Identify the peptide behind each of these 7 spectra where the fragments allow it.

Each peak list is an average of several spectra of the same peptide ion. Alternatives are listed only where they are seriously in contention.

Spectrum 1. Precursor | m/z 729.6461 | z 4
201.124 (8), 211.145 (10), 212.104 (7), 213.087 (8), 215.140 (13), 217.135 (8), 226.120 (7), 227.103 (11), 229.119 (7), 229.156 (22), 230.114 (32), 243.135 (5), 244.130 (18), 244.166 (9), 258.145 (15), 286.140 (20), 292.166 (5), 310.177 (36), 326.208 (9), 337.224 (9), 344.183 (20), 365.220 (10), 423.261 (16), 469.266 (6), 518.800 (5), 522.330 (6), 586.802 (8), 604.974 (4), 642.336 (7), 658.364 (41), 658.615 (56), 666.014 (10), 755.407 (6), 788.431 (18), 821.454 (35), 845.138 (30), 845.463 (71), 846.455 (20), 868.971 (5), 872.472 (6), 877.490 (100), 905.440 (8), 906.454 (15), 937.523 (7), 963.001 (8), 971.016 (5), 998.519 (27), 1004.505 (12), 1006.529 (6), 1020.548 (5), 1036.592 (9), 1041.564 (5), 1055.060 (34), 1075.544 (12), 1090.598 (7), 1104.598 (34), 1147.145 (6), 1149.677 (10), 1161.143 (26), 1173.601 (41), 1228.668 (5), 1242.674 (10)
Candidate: DGIPAVVERLEYDPNRSANIALVLYK (confidence 0.90)
Molecular formula: C131H211N35O40; Protein: Large ribosomal subunit protein uL2 (rplB, P60422)
Matched peaks:
877.490  y23+++
845.463  y22+++ isotope
658.615  y23++++ isotope
658.364  y23++++
310.177  y2
821.454  y21+++
845.138  y22+++
286.140  b3
788.431  y20+++
423.261  y3
258.145  a3
755.407  y19+++
522.330  y4
292.166  y2-H2O
868.971  y15++

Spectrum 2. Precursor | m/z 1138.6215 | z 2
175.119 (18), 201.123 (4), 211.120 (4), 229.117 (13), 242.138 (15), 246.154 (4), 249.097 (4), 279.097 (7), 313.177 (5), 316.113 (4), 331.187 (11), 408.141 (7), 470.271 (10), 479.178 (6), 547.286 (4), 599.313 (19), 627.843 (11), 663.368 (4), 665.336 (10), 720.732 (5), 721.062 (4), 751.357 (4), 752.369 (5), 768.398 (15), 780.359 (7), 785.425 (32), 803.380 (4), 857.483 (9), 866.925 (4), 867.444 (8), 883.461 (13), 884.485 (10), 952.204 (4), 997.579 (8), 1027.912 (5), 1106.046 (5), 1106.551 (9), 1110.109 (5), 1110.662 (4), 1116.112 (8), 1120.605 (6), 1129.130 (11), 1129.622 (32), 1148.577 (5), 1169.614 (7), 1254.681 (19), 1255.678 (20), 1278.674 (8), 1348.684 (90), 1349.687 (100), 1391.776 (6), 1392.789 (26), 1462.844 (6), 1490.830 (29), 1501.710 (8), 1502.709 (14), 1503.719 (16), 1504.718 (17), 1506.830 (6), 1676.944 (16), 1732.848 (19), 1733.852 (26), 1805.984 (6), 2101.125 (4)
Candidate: ARLEEGLNPN[+0.9840]AILVPQQGVTR (confidence 0.85); or ARLEEGLN[+0.9840]PNAILVPQQGVTR (confidence 0.05)
These differ only in where the modification sits.
Molecular formula: C98H166N30O32; Protein: Multidrug efflux pump subunit AcrA (acrA, P0AE06)
Matched peaks (first sequence):
1129.622  parent-H2O++
785.425  y7
599.313  b5
175.119  y1
768.398  y7-NH3
883.461  b8
884.485  y8
470.271  b4
997.579  y9
1148.577  b11-H2O
211.120  b2-NH3
1110.662  y10
316.113  internal EEG

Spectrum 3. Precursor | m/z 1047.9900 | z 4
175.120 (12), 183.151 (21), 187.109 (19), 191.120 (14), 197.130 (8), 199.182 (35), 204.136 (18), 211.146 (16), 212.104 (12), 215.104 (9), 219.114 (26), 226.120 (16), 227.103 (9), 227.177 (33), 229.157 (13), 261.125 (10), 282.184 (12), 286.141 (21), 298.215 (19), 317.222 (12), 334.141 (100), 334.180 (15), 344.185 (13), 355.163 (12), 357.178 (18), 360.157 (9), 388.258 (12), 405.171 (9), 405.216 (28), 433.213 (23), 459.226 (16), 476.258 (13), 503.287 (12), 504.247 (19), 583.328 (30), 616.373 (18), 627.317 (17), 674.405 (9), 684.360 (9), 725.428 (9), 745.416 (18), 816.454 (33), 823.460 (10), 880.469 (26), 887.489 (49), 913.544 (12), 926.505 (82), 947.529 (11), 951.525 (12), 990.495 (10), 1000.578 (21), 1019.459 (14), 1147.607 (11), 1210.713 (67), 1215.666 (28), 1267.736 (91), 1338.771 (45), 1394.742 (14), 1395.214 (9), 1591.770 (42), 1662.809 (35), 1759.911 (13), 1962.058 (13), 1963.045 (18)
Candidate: DFIQHN[+0.9840]YTPYEGDESFLAEATPATTELWEKVMEGIR (confidence 0.60)
Matched peaks:
1591.770  y13
1662.809  y14
880.469  y15++
504.247  b4
1759.911  y15
476.258  a4
344.185  y6-NH3++
175.120  y1
1147.607  y9

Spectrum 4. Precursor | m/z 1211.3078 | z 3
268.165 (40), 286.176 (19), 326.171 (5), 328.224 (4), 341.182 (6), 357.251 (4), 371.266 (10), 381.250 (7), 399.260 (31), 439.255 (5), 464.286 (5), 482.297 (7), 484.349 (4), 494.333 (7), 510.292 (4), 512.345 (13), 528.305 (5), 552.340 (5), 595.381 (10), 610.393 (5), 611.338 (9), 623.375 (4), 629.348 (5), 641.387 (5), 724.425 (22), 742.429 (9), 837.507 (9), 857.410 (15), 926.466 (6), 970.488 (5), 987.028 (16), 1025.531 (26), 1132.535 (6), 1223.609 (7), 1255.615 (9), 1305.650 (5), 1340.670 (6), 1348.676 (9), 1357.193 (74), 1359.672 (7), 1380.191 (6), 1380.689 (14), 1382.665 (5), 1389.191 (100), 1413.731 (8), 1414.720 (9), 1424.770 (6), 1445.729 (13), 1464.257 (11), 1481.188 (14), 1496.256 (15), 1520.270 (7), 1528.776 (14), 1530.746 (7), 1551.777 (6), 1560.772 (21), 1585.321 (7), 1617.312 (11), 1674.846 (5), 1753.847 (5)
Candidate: ATLLIETLPAVFQM[+15.9949]DEILHALRDHIVGLNC[+57.0215]GR (confidence 0.90)
Molecular formula: C160H263N45O47S2; Protein: Malate synthase A (aceB, P08997)
Matched peaks:
1389.191  y24++
1357.193  y24-CH4SO++
268.165  b3-H2O
399.260  b4
1025.531  y9
724.425  b7-H2O
1560.772  y27++
286.176  b3
987.028  y17++
1496.256  y26++
1380.689  y24-NH3++
1528.776  y27-CH4SO++
512.345  b5
1445.729  y25++
1617.312  y28++
1464.257  y26-CH4SO++
371.266  a4
742.429  b7
837.507  b8-H2O
1255.615  y21++
1413.731  y25-CH4SO++
1585.321  y28-CH4SO++
381.250  b4-H2O
1223.609  y21-CH4SO++
494.333  b5-H2O
1380.191  y24-H2O++
1340.670  y23++
1551.777  y27-H2O++
641.387  b6
328.224  internal TLL
623.375  b6-H2O
484.349  a5

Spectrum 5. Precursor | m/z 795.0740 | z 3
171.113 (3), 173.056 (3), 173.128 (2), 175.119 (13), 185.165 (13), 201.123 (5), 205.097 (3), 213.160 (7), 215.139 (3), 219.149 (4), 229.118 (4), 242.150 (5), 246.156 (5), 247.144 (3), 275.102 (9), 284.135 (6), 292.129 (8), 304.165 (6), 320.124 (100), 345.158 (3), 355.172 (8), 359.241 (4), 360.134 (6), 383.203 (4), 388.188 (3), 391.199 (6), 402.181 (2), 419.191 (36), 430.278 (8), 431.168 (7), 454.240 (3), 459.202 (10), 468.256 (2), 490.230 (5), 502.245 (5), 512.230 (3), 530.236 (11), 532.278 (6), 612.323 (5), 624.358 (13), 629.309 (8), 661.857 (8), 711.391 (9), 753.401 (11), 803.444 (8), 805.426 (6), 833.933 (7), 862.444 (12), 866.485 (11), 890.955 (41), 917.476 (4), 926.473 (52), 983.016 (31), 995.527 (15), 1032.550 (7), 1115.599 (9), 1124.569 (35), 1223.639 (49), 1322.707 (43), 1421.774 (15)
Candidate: DGFVIAGGGGMVVVEELEHALARG (confidence 0.99)
Molecular formula: C104H167N29O33S; Protein: 3-oxoacyl-[acyl-carrier-protein] synthase 1 (fabB, P0A953)
Matched peaks:
320.124  b3
926.473  y19++
1223.639  y11
1322.707  y12
890.955  y18++
419.191  b4
1124.569  y10
983.016  y20++
995.527  y9
1421.774  y13
185.165  internal VI-CO
624.358  y6
862.444  y17++
866.485  y8
753.401  y7
711.391  y13++
292.129  a3
661.857  y12++
213.160  internal VI
1032.550  y21++
833.933  y16++
391.199  a4
532.278  b5
805.426  y15++
304.165  y6-NH3++
242.150  internal IAG
612.323  y11++
201.123  internal VE-CO
219.149  internal FV-CO
917.476  y19-H2O++
229.118  internal VE
205.097  internal GF
173.056  b2
247.144  internal FV
345.158  internal GGMV

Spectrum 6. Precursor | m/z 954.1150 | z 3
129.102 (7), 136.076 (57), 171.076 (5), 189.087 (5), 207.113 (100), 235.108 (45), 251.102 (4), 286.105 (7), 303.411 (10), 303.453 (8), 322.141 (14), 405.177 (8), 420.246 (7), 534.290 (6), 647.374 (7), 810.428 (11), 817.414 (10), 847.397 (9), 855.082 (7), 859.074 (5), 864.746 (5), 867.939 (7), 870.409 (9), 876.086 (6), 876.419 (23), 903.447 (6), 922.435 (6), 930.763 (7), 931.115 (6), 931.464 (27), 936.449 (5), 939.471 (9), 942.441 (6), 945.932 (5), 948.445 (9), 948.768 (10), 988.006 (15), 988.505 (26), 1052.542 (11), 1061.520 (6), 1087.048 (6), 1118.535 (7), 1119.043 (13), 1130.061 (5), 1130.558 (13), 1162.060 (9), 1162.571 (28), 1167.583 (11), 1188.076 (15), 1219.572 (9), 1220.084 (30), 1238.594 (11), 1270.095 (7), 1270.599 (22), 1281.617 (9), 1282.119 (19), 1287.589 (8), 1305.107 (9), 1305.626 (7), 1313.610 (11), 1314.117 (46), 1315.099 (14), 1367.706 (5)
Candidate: AYSTDSNM[+15.9949]LGATHEAKDLEYLNSSVK (confidence 0.99)
Molecular formula: C121H190N32O46S; Protein: Argininosuccinate synthase (argG, P0A6E4)
Matched peaks:
207.113  a2
136.076  imm. Y
235.108  b2
931.464  y17++
988.505  y18++ isotope
1270.599  y23++ isotope
1282.119  y24-CH4SO++ isotope
988.006  y18++
322.141  b3
1119.043  y20++ isotope
1130.558  y21-CH4SO++ isotope
1167.583  y10
810.428  y7
1313.610  y24++
1052.542  y9
948.768  parent-NH3+++ isotope
939.471  y8
1219.572  y22++
948.445  parent-NH3+++
1305.107  y24-NH3++
1162.060  y21++
1281.617  y24-CH4SO++
405.177  b4-H2O
1270.095  y23++
1118.535  y20++
420.246  y4
1305.626  y24-NH3++ isotope
647.374  y6
129.102  y1-H2O
1061.520  y19++
922.435  y8-NH3
876.086  y24+++
534.290  y5
1130.061  y21-CH4SO++
189.087  internal ST
171.076  internal ST-H2O
251.102  internal YS

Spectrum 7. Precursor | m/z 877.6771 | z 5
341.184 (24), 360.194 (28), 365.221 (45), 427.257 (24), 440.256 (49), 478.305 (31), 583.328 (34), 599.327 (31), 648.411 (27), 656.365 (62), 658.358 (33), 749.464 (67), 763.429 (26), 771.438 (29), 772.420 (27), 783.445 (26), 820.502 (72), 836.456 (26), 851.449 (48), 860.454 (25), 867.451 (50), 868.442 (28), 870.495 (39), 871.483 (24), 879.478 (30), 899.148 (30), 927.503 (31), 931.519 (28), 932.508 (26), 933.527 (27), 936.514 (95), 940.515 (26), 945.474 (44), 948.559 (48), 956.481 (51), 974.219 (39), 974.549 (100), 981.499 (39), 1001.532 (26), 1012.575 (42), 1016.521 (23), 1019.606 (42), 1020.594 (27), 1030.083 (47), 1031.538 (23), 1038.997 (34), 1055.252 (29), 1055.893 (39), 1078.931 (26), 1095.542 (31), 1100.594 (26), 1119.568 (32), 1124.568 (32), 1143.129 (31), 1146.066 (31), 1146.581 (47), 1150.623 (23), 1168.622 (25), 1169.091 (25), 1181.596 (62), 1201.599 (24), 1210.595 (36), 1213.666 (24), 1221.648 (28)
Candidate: AVKN[+0.9840]VSVNEPFFQGHFPGKPIFPGVLILEAMAQATGILAFK (confidence 0.60); or AVKNVSVN[+0.9840]EPFFQGHFPGKPIFPGVLILEAMAQATGILAFK (confidence 0.25)
These differ only in where the modification sits.
Protein: 3-hydroxyacyl-[acyl-carrier-protein] dehydratase FabZ (fabZ, P0A6Q6)
Matched peaks (first sequence):
974.549  b27+++
820.502  y8
749.464  y7
948.559  y9
365.221  y3
1019.606  y10
583.328  b6-NH3
658.358  b12-H2O++
478.305  y4
899.148  b25+++
1055.252  b29+++
931.519  y9-NH3
933.527  y9-NH3 2nd isotope
1020.594  y10 isotope
648.411  y6
932.508  y9-NH3 isotope
1078.931  b30+++
1168.622  b11-H2O
427.257  internal ILEA
1150.623  y11

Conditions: The origin of the sample is Escherichia coli. Spectra were acquired by HCD fragmentation.